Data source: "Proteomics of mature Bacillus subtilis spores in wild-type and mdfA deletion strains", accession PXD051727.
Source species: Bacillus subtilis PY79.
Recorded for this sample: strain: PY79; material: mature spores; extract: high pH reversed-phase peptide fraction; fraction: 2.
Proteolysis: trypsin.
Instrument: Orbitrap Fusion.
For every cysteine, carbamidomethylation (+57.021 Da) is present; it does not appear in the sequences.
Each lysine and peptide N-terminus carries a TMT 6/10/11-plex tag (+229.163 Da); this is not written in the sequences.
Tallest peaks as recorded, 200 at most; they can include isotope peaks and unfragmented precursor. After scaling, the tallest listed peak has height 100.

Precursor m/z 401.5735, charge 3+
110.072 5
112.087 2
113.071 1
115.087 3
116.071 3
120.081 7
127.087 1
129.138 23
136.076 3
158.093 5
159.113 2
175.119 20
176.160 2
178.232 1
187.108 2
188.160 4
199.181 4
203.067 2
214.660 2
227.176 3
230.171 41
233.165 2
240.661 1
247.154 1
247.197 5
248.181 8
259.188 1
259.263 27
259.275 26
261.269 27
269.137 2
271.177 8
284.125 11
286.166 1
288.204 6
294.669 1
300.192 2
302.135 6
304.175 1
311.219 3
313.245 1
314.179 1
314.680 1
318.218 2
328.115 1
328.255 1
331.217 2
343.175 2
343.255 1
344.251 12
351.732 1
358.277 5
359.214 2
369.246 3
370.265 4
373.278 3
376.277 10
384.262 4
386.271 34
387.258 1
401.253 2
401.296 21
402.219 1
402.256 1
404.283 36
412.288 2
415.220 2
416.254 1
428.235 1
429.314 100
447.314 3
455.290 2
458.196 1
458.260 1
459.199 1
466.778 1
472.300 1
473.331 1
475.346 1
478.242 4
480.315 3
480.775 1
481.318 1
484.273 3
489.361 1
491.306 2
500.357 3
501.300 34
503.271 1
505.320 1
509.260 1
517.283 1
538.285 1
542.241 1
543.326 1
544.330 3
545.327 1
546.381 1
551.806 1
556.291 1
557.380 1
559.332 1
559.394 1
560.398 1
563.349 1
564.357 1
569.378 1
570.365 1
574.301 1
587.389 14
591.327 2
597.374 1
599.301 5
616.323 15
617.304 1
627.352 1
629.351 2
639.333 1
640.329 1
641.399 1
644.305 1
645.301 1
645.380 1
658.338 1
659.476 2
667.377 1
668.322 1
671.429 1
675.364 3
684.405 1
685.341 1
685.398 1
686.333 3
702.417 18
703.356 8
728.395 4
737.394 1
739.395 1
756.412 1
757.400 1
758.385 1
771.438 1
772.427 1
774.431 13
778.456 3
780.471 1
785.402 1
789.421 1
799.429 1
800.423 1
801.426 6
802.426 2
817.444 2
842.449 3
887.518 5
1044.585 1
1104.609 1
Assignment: RN[Deamidated]DSVLLR 0.99
Modified residues: deamidation on N2 | Matched intensity: 39% | Cleavages seen: 6 of 7 | Protein match: Spore coat protein O (cotO, O31622) | Protein's organism: Bacillus subtilis | Stretches of unproven order: V5-L6
Peak assignments: 175.119 (y(1)) | 288.204 (y(2)) | 500.357 (y(4)) | 587.389 (y(5)) | 702.417 (y(6)) | 817.444 (y(7)) | 386.271 (b(1)) | 501.300 (b(2)) | 616.323 (b(3)) | 703.356 (b(4)) | 458.260 (b(6)^2) | 158.093 (y(1)-17) | 271.177 (y(2)-17) | 384.262 (y(3)-17) | 569.378 (y(5)-18) | 570.365 (y(5)-17) | 684.405 (y(6)-18) | 799.429 (y(7)-18) | 800.423 (y(7)-17) | 484.273 (b(2)-17) | 599.301 (b(3)-17) | 685.341 (b(4)-18) | 686.333 (b(4)-17) | 343.175 (b(4)-18^2) | 785.402 (b(5)-17) | 358.277 (a(1)) | 675.364 (a(4)) | 284.125 (DSV-18 internal) | 300.192 (SVL internal) | 302.135 (DSV internal) | 415.220 (DSVL internal) | 112.087 (immonium R-17) | 230.171 (intact tag) | 129.138 (reporter)